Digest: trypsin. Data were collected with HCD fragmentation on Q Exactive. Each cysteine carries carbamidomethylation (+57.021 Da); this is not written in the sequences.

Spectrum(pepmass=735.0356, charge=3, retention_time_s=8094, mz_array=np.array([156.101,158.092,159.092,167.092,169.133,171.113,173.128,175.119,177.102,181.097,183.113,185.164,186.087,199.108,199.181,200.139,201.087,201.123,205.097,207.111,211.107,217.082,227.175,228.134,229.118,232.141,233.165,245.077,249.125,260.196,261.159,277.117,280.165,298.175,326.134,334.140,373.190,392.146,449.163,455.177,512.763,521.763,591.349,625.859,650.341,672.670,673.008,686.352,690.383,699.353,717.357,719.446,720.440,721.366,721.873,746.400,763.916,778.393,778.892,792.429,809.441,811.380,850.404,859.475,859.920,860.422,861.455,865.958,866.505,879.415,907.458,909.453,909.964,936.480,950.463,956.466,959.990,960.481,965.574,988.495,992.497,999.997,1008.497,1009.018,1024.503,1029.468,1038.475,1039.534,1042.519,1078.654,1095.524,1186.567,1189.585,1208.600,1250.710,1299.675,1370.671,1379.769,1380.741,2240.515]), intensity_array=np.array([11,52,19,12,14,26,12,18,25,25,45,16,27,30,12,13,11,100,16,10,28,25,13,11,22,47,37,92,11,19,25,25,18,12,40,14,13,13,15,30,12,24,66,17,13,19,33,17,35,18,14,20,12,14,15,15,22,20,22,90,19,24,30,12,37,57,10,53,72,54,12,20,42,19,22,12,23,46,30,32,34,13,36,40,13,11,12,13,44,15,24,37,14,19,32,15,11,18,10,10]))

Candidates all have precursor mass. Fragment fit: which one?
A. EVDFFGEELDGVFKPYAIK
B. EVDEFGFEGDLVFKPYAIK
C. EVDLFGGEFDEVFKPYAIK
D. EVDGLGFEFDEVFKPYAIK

B, which is EVDEFGFEGDLVFKPYAIK.

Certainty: confident
Ion assignments: a2 = 201.123, b2-H2O = 211.107, b2 = 229.118, y2 = 260.196, b3-H2O = 326.134, int(EFG) = 334.140, int(DEF) = 392.146, int(DEFG) = 449.163, b4-H2O = 455.177, y5 = 591.349, y11^2+ = 625.859, y12^2+ = 690.383, y6 = 719.446, y13^2+ = 763.916, y14^2+ = 792.429, y15^2+ = 865.958, y7 = 866.505, y8 = 965.574, y9 = 1078.654, y11 = 1250.710, y12 = 1379.769